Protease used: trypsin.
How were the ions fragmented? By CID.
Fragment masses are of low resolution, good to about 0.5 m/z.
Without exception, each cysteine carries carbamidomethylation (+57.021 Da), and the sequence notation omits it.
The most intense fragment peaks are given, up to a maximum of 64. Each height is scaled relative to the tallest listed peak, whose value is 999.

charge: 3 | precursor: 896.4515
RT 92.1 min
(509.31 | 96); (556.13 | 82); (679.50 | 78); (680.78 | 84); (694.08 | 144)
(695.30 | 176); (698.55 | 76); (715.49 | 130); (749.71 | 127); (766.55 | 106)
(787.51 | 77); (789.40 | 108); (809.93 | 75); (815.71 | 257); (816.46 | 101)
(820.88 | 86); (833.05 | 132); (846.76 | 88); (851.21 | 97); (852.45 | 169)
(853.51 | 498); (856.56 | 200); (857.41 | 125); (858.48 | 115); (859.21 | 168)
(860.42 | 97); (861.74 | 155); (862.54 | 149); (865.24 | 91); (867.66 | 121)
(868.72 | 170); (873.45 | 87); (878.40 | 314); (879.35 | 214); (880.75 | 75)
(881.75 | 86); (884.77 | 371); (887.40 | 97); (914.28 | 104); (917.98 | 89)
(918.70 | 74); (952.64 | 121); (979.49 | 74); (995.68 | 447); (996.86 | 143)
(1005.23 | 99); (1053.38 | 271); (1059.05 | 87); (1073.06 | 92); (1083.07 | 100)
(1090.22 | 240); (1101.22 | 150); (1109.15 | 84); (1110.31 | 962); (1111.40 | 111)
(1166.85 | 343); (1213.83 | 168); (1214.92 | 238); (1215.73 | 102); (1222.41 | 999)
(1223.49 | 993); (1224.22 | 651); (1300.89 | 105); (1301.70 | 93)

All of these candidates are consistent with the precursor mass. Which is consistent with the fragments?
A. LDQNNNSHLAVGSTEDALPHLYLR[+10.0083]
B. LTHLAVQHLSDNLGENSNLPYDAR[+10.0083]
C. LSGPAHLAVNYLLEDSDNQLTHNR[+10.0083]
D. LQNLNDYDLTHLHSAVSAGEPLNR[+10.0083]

The answer is D. Counting the matched b and y ions gives 1 for A, 4 for B, 3 for C and 23 for D.

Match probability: 99%
Interpreted peaks: {"y4": 509.31, "y13++": 680.78, "y6": 695.30, "b6": 698.55, "y14++": 749.71, "y7": 766.55, "b13++": 789.40, "b14++": 833.05, "y8": 853.51, "y16++": 856.56, "b15++": 868.72, "y17++": 914.28, "b16++": 917.98, "y9 or b17-H2O++": 952.64, "y18++": 995.68, "y19++": 1053.38, "b20++": 1090.22, "y20++": 1110.31, "y21++": 1166.85}